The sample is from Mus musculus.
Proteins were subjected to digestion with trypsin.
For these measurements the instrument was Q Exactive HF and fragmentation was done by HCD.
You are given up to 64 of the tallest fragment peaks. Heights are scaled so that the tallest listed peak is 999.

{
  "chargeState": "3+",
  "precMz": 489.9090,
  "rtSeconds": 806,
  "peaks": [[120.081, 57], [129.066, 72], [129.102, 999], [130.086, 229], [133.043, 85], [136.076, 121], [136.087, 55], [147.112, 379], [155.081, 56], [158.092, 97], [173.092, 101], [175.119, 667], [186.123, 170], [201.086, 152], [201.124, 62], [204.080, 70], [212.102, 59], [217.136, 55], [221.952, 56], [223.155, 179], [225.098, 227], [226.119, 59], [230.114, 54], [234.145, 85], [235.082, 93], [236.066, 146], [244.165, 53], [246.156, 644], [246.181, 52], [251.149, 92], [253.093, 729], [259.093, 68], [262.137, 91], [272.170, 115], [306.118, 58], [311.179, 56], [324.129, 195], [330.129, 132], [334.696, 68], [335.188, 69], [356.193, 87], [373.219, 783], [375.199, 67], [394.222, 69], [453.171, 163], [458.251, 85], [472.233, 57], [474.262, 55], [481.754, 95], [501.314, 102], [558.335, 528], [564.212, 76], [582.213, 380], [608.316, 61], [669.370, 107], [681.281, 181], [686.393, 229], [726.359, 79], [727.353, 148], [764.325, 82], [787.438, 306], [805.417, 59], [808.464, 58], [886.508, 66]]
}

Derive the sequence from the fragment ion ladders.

The precursor is at m/z 489.9090, its charge is 3+, and its neutral mass is 1466.705 Da.

Stepping through the y ions from the C-terminus, beginning from water plus a proton (19.018):
y1 175.119: +156.101 = R
y3 373.219: +198.100 = a mass that would fit P + T
y4 501.314: +128.095 = K
y5 558.335: +57.021 = G
y6 686.393: +128.058 = Q
y7 787.438: +101.045 = T
y8 886.508: +99.070 = V
End of the y ladder to MH+: 581.20 = a stretch that the mass alone does not identify

b ladder from the N-terminus, baseline proton = 1.007:
b2 253.093: +252.086 = a mass that would fit D + H
b3 324.129: +71.036 = A
b4 453.171: +129.042 = E
b5 582.213: +129.042 = E
b6 681.281: +99.068 = V

From these steps alone: <gap 252.086>AEEVTQGK<gap 198.100>R.

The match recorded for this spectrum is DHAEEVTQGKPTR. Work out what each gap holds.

Gap 252.086 -> DH (252.086)
Gap 198.100 -> PT (198.100)
Whole peptide: calculated 1466.711 Da, measured 1466.705.

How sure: near certain
Marked peaks: 158.09 y1-NH3, 173.09 AE-CO internal, 175.12 y1, 186.12 GK internal, 201.09 AE internal, 201.12 VT internal, 212.10 TQ-H2O internal, 225.10 a2, 230.11 TQ internal, 235.08 b2-H2O, 253.09 b2, 259.09 EE internal, 306.12 b3-H2O, 324.13 b3, 330.13 AEE internal, 334.70 y6-H2O 2+, 335.19 y6-NH3 2+, 356.19 y3-NH3, 373.22 y3, 394.22 y7 2+, 453.17 b4, 501.31 y4, 558.34 y5, 582.21 b5, 608.32 y11 2+, 669.37 y6-NH3, 681.28 b6, 686.39 y6, 764.33 b7-H2O, 787.44 y7, 886.51 y8